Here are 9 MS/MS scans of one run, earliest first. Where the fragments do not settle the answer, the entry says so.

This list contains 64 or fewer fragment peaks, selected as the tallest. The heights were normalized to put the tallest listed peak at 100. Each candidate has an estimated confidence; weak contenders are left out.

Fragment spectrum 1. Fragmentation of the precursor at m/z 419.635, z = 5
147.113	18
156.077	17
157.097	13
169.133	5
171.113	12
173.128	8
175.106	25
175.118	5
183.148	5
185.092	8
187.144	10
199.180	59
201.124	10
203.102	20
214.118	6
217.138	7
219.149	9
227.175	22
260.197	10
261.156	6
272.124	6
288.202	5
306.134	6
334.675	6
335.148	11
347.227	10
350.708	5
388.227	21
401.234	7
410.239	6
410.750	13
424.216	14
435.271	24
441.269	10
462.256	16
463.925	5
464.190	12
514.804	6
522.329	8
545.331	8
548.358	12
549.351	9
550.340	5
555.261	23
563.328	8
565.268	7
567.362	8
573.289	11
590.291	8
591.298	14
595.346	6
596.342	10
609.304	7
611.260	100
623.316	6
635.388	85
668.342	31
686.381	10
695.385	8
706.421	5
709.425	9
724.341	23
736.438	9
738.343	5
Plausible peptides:
1. VNVKPLVTHHYTLEDSLK as its M+1 isotope (strong)
Molecular formula: C95H153N25O28; Cleavages seen: 8 of 17; Residues the ladder does not order: V1-N2, V3-H10, Y11-T12
Peak assignments: 147.11 y1+ | 214.12 b2+ | 260.20 y2+ | 261.16 b5-NH3++ | 347.23 y3+ | 462.26 y4+ | 463.93 b12+++ | 563.33 b10++ | 573.29 y5-H2O+ | 591.30 y5+ | 695.39 b12++

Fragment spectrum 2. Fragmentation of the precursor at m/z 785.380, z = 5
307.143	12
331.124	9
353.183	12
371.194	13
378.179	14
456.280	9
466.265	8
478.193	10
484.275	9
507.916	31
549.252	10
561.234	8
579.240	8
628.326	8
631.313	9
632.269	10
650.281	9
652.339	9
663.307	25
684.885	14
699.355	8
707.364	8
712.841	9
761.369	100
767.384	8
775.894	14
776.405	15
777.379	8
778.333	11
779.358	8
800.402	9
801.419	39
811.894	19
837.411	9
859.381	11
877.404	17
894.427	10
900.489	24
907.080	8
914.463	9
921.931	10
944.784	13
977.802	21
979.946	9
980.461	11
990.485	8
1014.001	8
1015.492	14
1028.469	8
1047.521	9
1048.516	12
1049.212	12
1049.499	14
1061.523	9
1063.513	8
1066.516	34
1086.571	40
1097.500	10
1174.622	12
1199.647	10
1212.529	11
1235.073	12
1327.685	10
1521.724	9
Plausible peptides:
1. GASDFM[Oxidation]AQVIVLNHPGQIAN[Deamidated]GYTPVLDC[Carbamidomethyl]HTAHIAC[Carbamidomethyl]K (weak)
2. GASDFM[Oxidation]AQVIVLN[Deamidated]HPGQIANGYTPVLDC[Carbamidomethyl]HTAHIAC[Carbamidomethyl]K (very weak)
3. GASDFM[Oxidation]AQVIVLNHPGQIANGYTPVLDC[Carbamidomethyl]HTAHIAC[Carbamidomethyl]K as its M+1 isotope (very weak)
The 1 Da shift has two readings: isotope or deamidation.
Peak assignments (first sequence): 307.14 y2+ | 331.12 b4+ | 378.18 y3+ | 478.19 b5+ | 507.92 y13+++ | 549.25 y9++ | 561.23 b6-CH4SO+ | 628.33 y5+ | 632.27 b7-CH4SO+ | 663.31 y11++ | 699.36 y6+ | 712.84 y12++ | 761.37 y13++ | 800.40 y7+ | 811.89 y14++ | 921.93 y16++ | 1097.50 y9+ | 1212.53 y10+ | 1521.72 y13+

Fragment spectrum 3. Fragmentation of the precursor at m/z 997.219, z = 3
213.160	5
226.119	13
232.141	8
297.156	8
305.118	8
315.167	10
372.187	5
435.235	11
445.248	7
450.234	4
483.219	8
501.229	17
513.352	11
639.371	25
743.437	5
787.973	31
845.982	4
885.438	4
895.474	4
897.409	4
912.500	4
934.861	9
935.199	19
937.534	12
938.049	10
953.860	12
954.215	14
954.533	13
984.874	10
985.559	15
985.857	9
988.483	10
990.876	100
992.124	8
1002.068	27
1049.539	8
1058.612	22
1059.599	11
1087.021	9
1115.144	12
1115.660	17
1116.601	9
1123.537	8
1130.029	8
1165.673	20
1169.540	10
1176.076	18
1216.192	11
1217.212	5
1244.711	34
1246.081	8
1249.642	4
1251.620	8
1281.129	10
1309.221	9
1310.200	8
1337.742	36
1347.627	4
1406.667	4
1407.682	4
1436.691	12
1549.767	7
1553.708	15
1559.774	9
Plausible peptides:
1. EGKGEGTTLIEALDAILPPSRPTEKPLR as its M+1 isotope (strong)
Molecular formula: C131H222N36O43; Cleavages seen: 14 of 27; Residues the ladder does not order: E1-G2, A12-D14, A15-L17, P18-P22, T23-E24, K25-R28
Peak assignments: 297.16 b3-H2O+ | 315.17 b3+ | 372.19 b4+ | 483.22 b5-H2O+ | 501.23 b5+ | 513.35 y4+ | 639.37 y11++ | 743.44 y6+ | 787.97 y14++ | 934.86 y26+++ | 935.20 y26+++ M+1 | 937.53 y17++ | 990.88 p-H2O+++ | 1002.07 y18++ | 1058.61 y19++ | 1115.14 y20++ | 1165.67 y21++ | 1216.19 y22++ | 1244.71 y23++ | 1309.22 y24++ | 1337.74 y25++

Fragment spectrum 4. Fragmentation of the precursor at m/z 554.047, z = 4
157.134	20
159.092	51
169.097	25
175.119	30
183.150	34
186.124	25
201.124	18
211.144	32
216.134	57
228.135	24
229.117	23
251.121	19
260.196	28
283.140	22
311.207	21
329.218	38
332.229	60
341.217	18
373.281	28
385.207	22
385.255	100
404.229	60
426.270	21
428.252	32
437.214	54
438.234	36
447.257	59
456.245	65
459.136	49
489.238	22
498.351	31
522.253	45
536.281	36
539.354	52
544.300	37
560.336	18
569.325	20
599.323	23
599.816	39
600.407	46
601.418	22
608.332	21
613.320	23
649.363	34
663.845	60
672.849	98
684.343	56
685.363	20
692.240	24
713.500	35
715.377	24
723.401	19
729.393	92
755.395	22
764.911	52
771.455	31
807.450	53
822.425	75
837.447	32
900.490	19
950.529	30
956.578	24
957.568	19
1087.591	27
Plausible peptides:
1. APSSLLDALEQHLNYLDGKK as its M+1 isotope (very strong)
Molecular formula: C98H158N26O32; Cleavages seen: 14 of 19; Residues the ladder does not order: A1-P2, S3-L5, G18-K20
Peak assignments: 169.10 b2+ | 186.12 internal GK | 201.12 internal SL | 228.14 a3+ | 229.12 internal LD | 332.23 y3+ | 385.21 internal PSSL | 428.25 a5+ | 438.23 b5-H2O+ | 447.26 y4+ | 456.25 b5+ | 544.30 y9++ | 560.34 y5+ | 569.33 b6+ | 599.32 y10-H2O++ | 599.82 y10-NH3++ | 608.33 y10++ | 613.32 internal PSSLLD | 663.85 y11-H2O++ | 672.85 y11++ | 723.40 y6+ | 729.39 y12++ | 755.40 b8+ | 764.91 y13++ | 822.43 y14++ | 837.45 y7+ | 950.53 y8+ | 1087.59 y9+

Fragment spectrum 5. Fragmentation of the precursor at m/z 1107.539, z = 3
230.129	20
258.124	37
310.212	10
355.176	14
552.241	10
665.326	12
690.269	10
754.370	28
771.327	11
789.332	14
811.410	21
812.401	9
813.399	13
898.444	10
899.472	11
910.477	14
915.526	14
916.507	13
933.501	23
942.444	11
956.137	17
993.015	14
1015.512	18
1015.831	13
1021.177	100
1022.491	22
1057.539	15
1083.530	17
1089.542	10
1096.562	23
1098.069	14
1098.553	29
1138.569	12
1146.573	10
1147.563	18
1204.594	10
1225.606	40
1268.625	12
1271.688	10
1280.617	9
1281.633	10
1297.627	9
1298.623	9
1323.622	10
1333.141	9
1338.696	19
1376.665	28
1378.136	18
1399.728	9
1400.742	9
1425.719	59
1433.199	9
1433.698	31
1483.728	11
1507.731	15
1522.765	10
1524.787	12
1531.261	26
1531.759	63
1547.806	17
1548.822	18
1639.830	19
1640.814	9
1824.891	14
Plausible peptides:
1. AWPVISEEIEKLEASEPESHFVHVEVGDR as its M+2 isotope (strong)
Molecular formula: C148H224N38O49; Cleavages seen: 13 of 28; Residues the ladder does not order: A1-W2, E8-I9, E10-E13, A14-E16, P17-E18, S19-H20, H23-R29
Peak assignments: 230.13 a2+ | 258.12 b2+ | 310.21 internal PVI | 355.18 b3+ | 754.37 y13++ | 811.41 y7+ | 910.48 y8+ | 1021.18 y27+++ | 1057.54 y9+ | 1147.56 y20++ | 1268.63 y22++ | 1281.63 y11+ | 1333.14 y23++ | 1376.67 y24++ | 1433.20 y25++ | 1433.70 y25++ M+1 | 1507.73 y13+ | 1522.77 y27-NH3++ | 1524.79 b13+ | 1531.26 y27++ | 1531.76 y27++ M+1

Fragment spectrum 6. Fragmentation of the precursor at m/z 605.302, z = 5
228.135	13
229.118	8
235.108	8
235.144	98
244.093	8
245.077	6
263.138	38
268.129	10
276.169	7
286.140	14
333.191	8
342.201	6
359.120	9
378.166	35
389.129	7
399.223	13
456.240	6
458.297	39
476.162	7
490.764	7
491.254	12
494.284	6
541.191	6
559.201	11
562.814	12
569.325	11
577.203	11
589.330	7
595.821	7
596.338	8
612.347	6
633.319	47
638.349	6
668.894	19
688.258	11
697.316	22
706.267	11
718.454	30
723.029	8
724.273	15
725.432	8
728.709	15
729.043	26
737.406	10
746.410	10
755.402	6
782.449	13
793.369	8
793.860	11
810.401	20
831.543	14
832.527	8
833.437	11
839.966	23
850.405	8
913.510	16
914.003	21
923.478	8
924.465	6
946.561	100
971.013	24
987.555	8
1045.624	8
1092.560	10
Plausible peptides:
1. STN[Deamidated]GDTFLGGEDFDNILVHHLVSEFKK as its M+2 isotope (strong)
Molecular formula: C135H202N34O45; Cleavages seen: 15 of 26; Residues the ladder does not order: S1-D5, G9-E11, H20-L21, S23-K27
Peak assignments: 228.14 internal LGG | 244.09 internal GGE | 359.12 internal GGED | 389.13 internal TN[Deamidated]GD | 476.16 b5+ | 494.28 y8++ | 559.20 b6-H2O+ | 562.81 y9++ | 577.20 b6+ | 612.35 y10++ | 638.35 y5+ | 668.89 y11++ | 706.27 b7-H2O+ | 724.27 b7+ | 725.43 y12++ | 728.71 y19+++ | 729.04 y19+++ M+1 | 737.41 y6+ | 782.45 y13++ | 839.97 y14++ | 913.51 y15++ | 971.01 y16++ | 987.56 y8+ | 1092.56 y19++

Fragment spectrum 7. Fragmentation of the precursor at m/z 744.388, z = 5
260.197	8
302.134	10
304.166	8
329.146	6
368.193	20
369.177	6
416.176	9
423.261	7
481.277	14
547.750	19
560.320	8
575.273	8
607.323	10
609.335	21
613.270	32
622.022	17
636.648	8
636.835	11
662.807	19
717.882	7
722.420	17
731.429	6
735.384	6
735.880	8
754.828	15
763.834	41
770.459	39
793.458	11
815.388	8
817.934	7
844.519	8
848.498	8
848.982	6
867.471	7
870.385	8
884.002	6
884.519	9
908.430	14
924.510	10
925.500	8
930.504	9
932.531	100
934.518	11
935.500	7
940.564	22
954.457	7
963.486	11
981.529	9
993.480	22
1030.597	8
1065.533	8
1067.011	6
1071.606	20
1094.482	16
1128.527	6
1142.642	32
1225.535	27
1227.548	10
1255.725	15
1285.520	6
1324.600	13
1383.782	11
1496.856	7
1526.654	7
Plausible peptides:
1. LQVEHPC[Carbamidomethyl]TEMVSDVNLPAAQLQIAMGLPLHYIK as its M+2 isotope (very strong)
Molecular formula: C165H267N43O48S3; Cleavages seen: 18 of 32; Residues the ladder does not order: L1-H5, P6-E9, S12-D13, V14-N15, A18-Q20, G26-L27, P28-L29, I32-K33
Peak assignments: 260.20 y2+ | 302.13 internal VSD | 304.17 b5++ | 329.15 internal DVN | 368.19 internal PAAQ | 416.18 internal SDVN | 423.26 y3+ | 481.28 internal PAAQL | 547.75 b9++ | 560.32 y4+ | 607.32 b5+ | 609.34 internal PAAQLQ | 613.27 b10++ | 622.02 y17+++ | 662.81 b11++ | 754.83 b13-H2O++ | 763.83 b13++ | 770.46 y6+ | 870.39 b15++ | 884.00 y16++ | 932.53 y17++ | 940.56 y8+ | 1071.61 y9+ | 1094.48 b9+ | 1142.64 y10+ | 1225.54 b10+ | 1255.73 y11+ | 1324.60 b11+ | 1383.78 y12+ | 1496.86 y13+ | 1526.65 b13+

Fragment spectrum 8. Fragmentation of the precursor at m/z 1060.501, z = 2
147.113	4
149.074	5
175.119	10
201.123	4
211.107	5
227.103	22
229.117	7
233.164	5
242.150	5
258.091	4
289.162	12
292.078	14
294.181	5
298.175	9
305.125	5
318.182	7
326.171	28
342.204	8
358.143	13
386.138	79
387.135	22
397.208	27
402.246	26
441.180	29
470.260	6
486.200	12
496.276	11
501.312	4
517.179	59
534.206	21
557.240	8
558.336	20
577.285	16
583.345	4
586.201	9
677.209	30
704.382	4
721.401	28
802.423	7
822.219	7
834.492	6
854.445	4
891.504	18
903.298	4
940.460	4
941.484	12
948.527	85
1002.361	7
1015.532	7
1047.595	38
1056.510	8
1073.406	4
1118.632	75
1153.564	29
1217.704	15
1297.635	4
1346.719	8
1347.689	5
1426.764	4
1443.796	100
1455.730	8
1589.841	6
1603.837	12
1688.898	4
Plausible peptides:
1. C[Pyro-carbamidomethyl]EIMC[Carbamidomethyl]PEVAVGGIYGVLNR (moderate)
Peak assignments: 175.12 y1+ | 201.12 internal EV-CO | 211.11 internal EV-H2O | 227.10 internal PE | 229.12 internal EV | 258.09 internal C[Carbamidomethyl]P | 289.16 y2+ | 292.08 internal MC[Carbamidomethyl] | 326.17 internal PEV | 358.14 a3+ | 386.14 b3+ | 387.14 internal C[Carbamidomethyl]PE | 397.21 internal PEVA | 402.25 y3+ | 486.20 internal C[Carbamidomethyl]PEV | 496.28 internal PEVAV | 501.31 y4+ | 517.18 b4+ | 534.21 internal EIMC[Carbamidomethyl] | 558.34 y5+ | 677.21 b5+ | 721.40 y6+ | 802.42 y15++ | 891.50 y8+ | 903.30 b7+ | 948.53 y9+ | 1047.60 y10+ | 1073.41 b9+ | 1118.63 y11+ | 1217.70 y12+ | 1426.76 y14-NH3+ | 1443.80 y14+ | 1603.84 y15+

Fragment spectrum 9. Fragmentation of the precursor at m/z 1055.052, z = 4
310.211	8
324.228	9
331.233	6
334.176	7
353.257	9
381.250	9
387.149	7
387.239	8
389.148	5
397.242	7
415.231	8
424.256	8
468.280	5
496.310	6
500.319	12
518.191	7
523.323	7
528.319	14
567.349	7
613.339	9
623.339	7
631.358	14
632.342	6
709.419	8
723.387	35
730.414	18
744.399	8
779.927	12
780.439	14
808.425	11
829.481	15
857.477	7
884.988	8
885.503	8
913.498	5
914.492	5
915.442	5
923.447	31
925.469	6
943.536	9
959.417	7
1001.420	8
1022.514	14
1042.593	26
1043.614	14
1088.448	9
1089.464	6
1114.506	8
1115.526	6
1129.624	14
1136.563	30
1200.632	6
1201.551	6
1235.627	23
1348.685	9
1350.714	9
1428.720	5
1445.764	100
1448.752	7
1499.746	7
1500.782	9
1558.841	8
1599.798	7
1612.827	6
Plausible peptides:
1. YVAPTVVVNVSPTDGIMQEEIFGPILPIVNVDNAYEAIK as its M+2 isotope (moderate)
2. YVAPTVVVNVSPTDGIMQ[Deamidated]EEIFGPILPIVNVDNAYEAIK as its M+1 isotope (very weak)
The 1 Da shift has two readings: isotope or deamidation.
Peak assignments (first sequence): 310.21 internal PIV | 324.23 internal PIL | 331.23 y3+ | 334.18 b3+ | 381.25 internal GPIL | 387.15 internal QEE | 389.15 internal MQE | 397.24 internal PTVV | 415.23 internal IFGP | 424.26 internal PIVN | 496.31 internal PTVVV | 518.19 internal MQEE | 523.32 internal PIVNV | 613.34 b6-H2O+ | 623.34 y5+ | 723.39 y13++ | 730.41 b7+ | 779.93 y14++ | 808.43 y7+ | 829.48 b8+ | 884.99 y16++ | 913.50 y17++ | 923.45 y8+ | 943.54 b9+ | 1022.51 y9+ | 1042.59 b10+ | 1129.62 b11+ | 1136.56 y10+ | 1235.63 y11+ | 1428.72 y13-NH3+ | 1445.76 y13+ | 1558.84 y14+

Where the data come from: organism=Psylliodes chrysocephalus. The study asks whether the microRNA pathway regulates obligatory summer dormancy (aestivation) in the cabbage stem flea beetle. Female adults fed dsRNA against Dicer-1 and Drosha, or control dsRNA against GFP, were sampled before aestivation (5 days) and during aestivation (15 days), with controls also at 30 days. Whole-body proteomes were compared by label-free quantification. The sample: material: whole body, adult females (pool of 4). Proteolysis was carried out with trypsin. Run on Q Exactive, fragmented with HCD.